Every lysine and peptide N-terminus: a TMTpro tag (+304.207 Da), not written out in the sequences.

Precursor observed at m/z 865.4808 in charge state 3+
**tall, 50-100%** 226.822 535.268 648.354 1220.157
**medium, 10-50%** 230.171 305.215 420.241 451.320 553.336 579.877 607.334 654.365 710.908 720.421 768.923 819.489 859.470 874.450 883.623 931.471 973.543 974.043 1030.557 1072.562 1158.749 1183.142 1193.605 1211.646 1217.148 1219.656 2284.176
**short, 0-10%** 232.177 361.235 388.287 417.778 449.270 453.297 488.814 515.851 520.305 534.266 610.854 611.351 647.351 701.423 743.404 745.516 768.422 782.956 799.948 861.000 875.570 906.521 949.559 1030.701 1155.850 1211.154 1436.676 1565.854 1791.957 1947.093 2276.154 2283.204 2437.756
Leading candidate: DDLPEGVYNEQFKK
Certainty: 0.99
Chemical formula: C99[13C]21H187N21[15N]6O35
Theoretical neutral mass: 2593.4210 Da
Explained intensity: 40%
Bond coverage: 11 of 13
Observed mass: 2593.421 Da
Order not fixed by the main ion series: P4-E5, N9-E10
Ion assignments: 535.27 b2 | 648.35 b3 | 974.04 y11^2 | 451.32 y1 | 931.47 b6 | 874.45 b5 | 859.47 parent-18^3 | 420.24 b1 | 883.62 y2 | 305.22 intact tag | 579.88 y4^2 | 1072.56 b13^2 | 1193.61 b8 | 1158.75 y4 | 515.85 y3^2 | 1947.09 y11 | 1030.70 y3 | 782.96 y7^2 | 701.42 y6^2 | 861.00 y9^2 | 1436.68 b10

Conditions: The digest was prepared with trypsin. Instrument: Orbitrap Fusion Lumos.